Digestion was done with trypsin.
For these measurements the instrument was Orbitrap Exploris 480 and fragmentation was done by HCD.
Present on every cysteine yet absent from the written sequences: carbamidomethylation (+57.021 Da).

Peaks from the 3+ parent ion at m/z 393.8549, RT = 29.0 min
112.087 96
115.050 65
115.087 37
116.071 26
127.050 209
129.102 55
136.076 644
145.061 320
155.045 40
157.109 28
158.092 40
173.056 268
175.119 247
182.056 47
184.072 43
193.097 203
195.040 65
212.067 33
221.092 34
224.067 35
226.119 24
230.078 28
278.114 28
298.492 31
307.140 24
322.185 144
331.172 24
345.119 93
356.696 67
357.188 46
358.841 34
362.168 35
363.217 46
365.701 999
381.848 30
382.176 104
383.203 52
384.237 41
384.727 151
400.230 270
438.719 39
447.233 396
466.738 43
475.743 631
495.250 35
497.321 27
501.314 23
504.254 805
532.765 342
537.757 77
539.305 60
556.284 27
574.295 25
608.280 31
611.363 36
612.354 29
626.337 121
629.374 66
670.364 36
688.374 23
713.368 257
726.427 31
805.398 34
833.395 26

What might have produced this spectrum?
* N[Deamidated]GGGYSSRPQR (99%)

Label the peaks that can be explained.
  365.701 y6^2+
  504.254 y9^2+
  136.076 Y immonium
  475.743 y8^2+
  447.233 y7^2+
  532.765 y10^2+
  145.061 a2
  400.230 y3
  173.056 b2
  713.368 y6-NH3
  175.119 y1
  193.097 internal GY-CO
  322.185 y5^2+
  626.337 y5-NH3
  112.087 R-NH3 immonium
  356.696 y6-H2O^2+
  115.050 internal GG
  539.305 y4-NH3
  383.203 y3-NH3
  357.188 y6-NH3^2+
  466.738 y8-H2O^2+
  158.092 y1-NH3
  155.045 b2-H2O
  438.719 y7-NH3^2+
  495.250 y9-H2O^2+
  221.092 internal GY
  212.067 b3-H2O
  157.109 y1-H2O
  278.114 internal GGY
  230.078 b3
  331.172 internal SSR
  226.119 internal PQ

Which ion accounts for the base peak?
For m/z 365.701, the assignment is y6^2+: the last 6 residues (SSRPQR), charge 2+.